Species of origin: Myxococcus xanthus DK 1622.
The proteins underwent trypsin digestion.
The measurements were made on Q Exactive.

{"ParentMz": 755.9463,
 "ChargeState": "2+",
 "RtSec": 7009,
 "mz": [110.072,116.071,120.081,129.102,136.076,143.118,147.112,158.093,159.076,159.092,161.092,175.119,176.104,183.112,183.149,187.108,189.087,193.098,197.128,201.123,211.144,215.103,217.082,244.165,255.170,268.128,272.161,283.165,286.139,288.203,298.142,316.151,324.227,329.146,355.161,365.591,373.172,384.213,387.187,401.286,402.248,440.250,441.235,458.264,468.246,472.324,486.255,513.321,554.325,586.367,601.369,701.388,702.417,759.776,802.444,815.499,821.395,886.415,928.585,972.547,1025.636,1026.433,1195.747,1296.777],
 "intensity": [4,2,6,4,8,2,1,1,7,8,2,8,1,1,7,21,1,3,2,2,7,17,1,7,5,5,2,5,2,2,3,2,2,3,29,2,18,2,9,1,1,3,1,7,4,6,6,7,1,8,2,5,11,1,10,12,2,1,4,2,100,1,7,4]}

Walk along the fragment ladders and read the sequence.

The neutral mass calculated from the precursor m/z 755.9463 and charge 2+ is 1509.878 Da.

y ladder, read from the C-terminal end, beginning with water plus a proton (19.018):
y1 175.119: +156.101 = R
y2 288.203: +113.084 = L/I
y3 401.286: +113.083 = L/I
y4 472.324: +71.038 = A
y5 601.369: +129.045 = E
y6 702.417: +101.048 = T
y7 815.499: +113.082 = L/I
y8 928.585: +113.086 = L/I
y9 1025.636: +97.051 = P
y11 1195.747: +170.111 = a gap consistent with A + V, or G + L/I
What remains between the final y ion and the whole peptide (MH+)? 315.14 = a gap consistent with E + W

Beginning at a proton (1.007), read the b ions from the N-terminus:
b2 215.103: +214.096 = a gap consistent with D + V
b3 316.151: +101.048 = T
b4 373.172: +57.021 = G
b5 486.255: +113.083 = L/I

The steps fix {214.096}TGLPLLTEALLR, where a mass stands for residues that they leave open. L = Leu or Ile.

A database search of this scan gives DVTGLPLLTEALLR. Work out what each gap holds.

The gap of 214.096 is DV, calculated 214.095.
Its calculated mass is 1509.877 Da, and the precursor gives 1509.878.

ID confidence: very strong
Labelled peaks: y1 175.119 | y2 288.203 | y3 401.286 | y4 472.324 | y5 601.369 | y6 702.417 | y7 815.499 | y8 928.585 | y9 1025.636 | y9++ 513.321 | y11 1195.747 | b2 215.103 | b3 316.151 | b4 373.172 | b5 486.255 | y1-NH3 158.093 | b3-H2O 298.142 | b4-H2O 355.161 | b5-H2O 468.246 | a2 187.108 | a5 458.264 | int TG 159.076 | int VT-H2O 183.112 | int LP-CO 183.149 | int VT 201.123 | int LP 211.144 | int TGL 272.161 | int LPL 324.227
Probable second peptide in the scan: STWNFHLGGEYGITDALQVR [z=3] - b2 189.087 | y3 402.248 | y5 586.367 | y7 802.444 | b7 886.415 | y9 972.547